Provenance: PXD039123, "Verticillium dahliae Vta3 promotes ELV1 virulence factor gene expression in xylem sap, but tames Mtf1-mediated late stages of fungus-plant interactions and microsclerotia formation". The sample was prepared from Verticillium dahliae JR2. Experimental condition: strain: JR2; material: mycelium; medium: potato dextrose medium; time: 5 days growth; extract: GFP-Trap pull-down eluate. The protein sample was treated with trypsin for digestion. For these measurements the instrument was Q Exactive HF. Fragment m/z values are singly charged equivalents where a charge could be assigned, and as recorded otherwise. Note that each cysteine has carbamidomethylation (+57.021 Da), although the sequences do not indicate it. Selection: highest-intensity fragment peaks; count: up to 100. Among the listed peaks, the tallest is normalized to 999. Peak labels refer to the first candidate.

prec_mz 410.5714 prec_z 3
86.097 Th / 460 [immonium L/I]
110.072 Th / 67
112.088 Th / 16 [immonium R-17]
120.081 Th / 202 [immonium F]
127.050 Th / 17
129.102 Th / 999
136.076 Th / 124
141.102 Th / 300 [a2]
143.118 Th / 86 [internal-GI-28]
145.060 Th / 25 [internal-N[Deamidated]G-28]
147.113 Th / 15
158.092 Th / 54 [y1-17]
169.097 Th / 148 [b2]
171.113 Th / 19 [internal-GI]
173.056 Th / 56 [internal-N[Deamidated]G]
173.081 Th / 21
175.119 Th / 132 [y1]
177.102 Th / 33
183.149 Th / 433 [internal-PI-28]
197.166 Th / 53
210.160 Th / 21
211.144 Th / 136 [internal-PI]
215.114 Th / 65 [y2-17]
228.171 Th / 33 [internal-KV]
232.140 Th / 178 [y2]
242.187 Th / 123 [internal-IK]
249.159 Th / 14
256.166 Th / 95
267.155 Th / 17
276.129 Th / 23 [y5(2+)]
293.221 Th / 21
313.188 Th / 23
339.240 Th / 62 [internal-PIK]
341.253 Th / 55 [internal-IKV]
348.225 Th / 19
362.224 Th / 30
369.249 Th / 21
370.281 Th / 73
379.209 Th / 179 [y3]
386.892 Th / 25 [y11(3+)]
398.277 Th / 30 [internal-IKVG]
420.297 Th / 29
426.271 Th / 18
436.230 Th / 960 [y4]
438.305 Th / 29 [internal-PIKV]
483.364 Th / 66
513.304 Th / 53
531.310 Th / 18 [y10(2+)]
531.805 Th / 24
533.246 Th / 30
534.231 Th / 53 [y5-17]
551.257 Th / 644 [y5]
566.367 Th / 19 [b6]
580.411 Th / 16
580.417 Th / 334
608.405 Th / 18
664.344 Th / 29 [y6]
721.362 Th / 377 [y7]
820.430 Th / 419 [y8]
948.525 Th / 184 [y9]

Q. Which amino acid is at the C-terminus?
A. Arginine (R)

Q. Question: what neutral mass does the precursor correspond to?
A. Computed: 1228.692 Da. Method: (m/z − 1.00728) × 3.

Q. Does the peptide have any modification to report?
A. Yes, the peptide bears deamidation on N8.

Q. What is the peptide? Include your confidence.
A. APIKVGIN[Deamidated]GFGR, secure, 99%